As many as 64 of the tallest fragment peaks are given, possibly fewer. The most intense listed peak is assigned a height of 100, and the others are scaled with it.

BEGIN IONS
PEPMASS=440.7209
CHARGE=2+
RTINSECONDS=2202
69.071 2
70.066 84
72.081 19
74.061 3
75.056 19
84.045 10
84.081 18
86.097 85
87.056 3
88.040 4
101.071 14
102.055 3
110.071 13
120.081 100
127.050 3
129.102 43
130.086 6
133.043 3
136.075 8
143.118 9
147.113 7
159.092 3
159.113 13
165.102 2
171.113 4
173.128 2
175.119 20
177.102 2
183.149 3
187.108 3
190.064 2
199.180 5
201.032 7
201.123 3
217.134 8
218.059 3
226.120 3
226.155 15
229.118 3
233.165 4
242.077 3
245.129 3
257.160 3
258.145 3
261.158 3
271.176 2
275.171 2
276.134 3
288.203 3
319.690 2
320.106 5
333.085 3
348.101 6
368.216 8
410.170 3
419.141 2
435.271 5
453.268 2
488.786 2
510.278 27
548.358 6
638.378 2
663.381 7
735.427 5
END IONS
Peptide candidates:
  GC(+57.02)DLFIR 0.98
Modifications: carbamidomethylation on C2
Precursor mass error: -0.0 ppm
Backbone bonds with an ion: 5 of 6
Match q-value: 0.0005
Residues the ladder does not order: G1-C2
Explained peaks:
86.097: Imm-L/I
88.040: Imm-D
120.081: Imm-F
133.043: Imm-C(cam)
175.119: y1
190.064: a2
218.059: b2
271.176: y2-17
288.203: y2
333.085: b3
435.271: y3
548.358: y4
663.381: y5

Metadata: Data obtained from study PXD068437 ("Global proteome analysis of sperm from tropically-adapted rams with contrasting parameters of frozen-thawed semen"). The sample was sourced from Ovis aries. Washed sperm lysed in urea buffer, acetone-precipitated, reduced with DTT, alkylated with iodoacetamide, trypsin digested, C18 desalted; nano-UHPLC C18 with 170 min gradient, Q Exactive Plus, positive-mode DDA top-20 HCD, technical duplicates. Digestion protease: trypsin. Recorded on Q Exactive Plus.